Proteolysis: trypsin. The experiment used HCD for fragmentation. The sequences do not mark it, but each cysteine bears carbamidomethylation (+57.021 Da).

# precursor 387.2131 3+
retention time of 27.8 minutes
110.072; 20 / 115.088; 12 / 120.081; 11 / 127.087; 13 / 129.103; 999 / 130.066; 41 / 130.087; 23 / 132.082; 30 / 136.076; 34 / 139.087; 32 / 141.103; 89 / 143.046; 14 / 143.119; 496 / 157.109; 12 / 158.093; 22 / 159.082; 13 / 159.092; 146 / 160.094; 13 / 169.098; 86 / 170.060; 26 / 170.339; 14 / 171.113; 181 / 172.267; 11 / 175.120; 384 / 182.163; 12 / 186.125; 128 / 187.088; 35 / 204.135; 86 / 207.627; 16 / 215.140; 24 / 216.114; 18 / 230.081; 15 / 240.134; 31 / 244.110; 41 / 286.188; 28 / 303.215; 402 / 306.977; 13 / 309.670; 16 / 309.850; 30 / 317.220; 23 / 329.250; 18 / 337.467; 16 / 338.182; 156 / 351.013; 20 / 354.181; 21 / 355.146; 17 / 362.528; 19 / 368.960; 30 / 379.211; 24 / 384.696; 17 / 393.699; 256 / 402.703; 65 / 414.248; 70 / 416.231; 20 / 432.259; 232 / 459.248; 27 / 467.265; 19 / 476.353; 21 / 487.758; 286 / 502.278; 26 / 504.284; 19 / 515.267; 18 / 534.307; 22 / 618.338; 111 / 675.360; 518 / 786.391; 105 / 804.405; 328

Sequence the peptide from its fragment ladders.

The neutral mass of the precursor (m/z 387.2131, 3+) is 1158.617 Da.

Reading from the C-terminal end, the y series starts at water plus a proton (19.018):
y1 175.120: +156.102 = R
y2 303.215: +128.095 = K
y3 432.259: +129.044 = E
y4 618.338: +186.079 = W
y5 675.360: +57.022 = G
y6 804.405: +129.045 = E
Spacing between the final y ion and MH+: 355.22 = a gap (residues unknown)

Reading, N- to C-terminus: [355.22 Da]EGWEKR (unresolved stretches are given as masses).

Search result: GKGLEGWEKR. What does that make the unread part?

355.22: GKGL, 355.222 by calculation
Total: 1158.615 Da calculated, 1158.617 Da from the precursor.

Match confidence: secure, 99%
Assigned peaks:
int GL-CO: 143.119
y1-H2O: 157.109
y1-NH3: 158.093
imm. W: 159.092
imm. W isotope: 160.094
b2-NH3: 169.098
int GL: 171.113
y1: 175.120
b2: 186.125
y3-H2O++: 207.627
int GW-CO: 216.114
int GW: 244.110
y2-NH3: 286.188
y2: 303.215
y4++: 309.670
y5++: 338.182
y6-H2O++: 393.699
y6++: 402.703
y3-H2O: 414.248
y3: 432.259
y7++: 459.248
b5-H2O: 467.265
y8++: 487.758
y4: 618.338
y5: 675.360
y6-H2O: 786.391
y6: 804.405